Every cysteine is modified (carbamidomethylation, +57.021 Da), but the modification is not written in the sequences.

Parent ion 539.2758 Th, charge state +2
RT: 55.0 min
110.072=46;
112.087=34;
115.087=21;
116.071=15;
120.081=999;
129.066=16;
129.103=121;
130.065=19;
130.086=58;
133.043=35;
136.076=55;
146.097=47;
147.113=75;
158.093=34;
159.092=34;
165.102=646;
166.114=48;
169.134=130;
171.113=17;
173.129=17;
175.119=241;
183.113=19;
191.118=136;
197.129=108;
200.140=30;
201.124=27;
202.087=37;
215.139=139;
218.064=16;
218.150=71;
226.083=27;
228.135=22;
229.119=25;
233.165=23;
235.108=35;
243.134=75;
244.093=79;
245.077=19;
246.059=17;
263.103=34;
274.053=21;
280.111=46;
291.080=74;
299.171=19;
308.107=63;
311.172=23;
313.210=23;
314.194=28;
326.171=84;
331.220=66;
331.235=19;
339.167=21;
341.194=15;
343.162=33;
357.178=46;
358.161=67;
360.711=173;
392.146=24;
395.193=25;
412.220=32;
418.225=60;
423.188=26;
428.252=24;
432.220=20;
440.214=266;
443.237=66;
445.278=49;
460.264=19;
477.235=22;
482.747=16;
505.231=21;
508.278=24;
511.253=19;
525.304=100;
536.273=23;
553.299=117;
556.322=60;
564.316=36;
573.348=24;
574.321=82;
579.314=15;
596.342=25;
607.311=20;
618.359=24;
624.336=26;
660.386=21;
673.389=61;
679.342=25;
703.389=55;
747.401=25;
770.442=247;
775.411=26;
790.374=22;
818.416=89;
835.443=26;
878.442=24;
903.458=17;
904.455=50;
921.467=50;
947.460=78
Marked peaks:
y1 +K	147.11
y2 +A	218.15
y3 +I	331.24
y4 +N	445.28
y5 +E	574.32
y6 +V	673.39
y7 +P	770.44
b2 +FC	308.11
y1-18	129.10
y1-17	130.09
y2-18	200.14
y2-17	201.12
y4-17	428.25
a2	280.11
internal-NIA	299.17
internal-PVE	326.17
internal-ENI-18	339.17
internal-VEN	343.16
internal-ENI	357.18
internal-PVEN	440.21
internal-PVENI	553.30
internal-PVENIA	624.34
imm F	120.08
imm C(cam)	133.04
Likeliest peptide: FCPVENIAK
Assignment confidence: very strong
Next best: nothing close
Chemical formula: C48H76N12O14S
Calculated monoisotopic mass: 1076.5325 Da
Bond coverage: 7 of 8
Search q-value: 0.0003
From protein: Mitochondrial-processing peptidase subunit alpha (Pmpca, Q9DC61)
Organism: Mus musculus
Precursor neutral mass: 1076.537 Da

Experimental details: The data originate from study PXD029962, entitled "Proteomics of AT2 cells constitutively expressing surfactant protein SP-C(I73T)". Organism: Mus musculus. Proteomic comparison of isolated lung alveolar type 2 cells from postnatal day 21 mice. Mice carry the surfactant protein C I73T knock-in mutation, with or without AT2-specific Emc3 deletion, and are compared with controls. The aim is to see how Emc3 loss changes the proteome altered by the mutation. Conditions of this sample: strain: C57BL/6J; material: isolated lung alveolar type 2 cells; genotype: Sftpc I73T knock-in (I73T/CreERT). Digested with trypsin. Instrument used: Q Exactive HF. Fragmentation used: HCD.